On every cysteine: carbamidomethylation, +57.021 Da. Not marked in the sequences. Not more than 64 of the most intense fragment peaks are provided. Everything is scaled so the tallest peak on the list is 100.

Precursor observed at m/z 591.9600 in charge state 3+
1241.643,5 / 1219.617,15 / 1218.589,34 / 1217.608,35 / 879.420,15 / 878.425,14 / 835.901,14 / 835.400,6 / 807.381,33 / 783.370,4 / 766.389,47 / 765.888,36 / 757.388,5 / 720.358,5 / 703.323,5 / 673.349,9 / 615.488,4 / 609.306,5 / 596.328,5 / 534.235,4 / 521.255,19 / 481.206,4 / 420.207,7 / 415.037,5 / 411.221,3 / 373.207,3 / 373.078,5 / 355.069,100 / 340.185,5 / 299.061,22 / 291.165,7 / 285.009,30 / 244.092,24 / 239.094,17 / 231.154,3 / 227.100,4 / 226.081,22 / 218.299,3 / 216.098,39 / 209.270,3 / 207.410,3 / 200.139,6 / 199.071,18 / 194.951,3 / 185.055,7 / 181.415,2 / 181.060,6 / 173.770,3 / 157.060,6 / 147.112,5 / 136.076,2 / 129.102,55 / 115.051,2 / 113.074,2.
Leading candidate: NEGGAKPELASQATEGSK
Reliability: 99%
Elemental formula: C72H120N22O30
Mass error: +2.3 ppm
Explained intensity: 52%
Bond coverage: 9 of 17
Precursor neutral mass: 1772.858 Da
Residues whose order the peaks leave open: N1-E2, G3-A5, P7-L9, S11-A13, G16-S17
Peak identities:
147.112  y1
291.165  y3
420.207  y4
521.255  y5
807.381  y8
878.425  y9
1217.608  y12
609.306  y12++
673.349  y13++
765.888  y16++
244.092  b2
129.102  y1-H2O
703.323  y7-NH3
226.081  b2-H2O
879.420  b9-NH3
216.098  a2
340.185  int PEL
411.221  int PELA
766.389  y16++ iso1

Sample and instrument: The sample originates from Homo sapiens. Fragmented using HCD.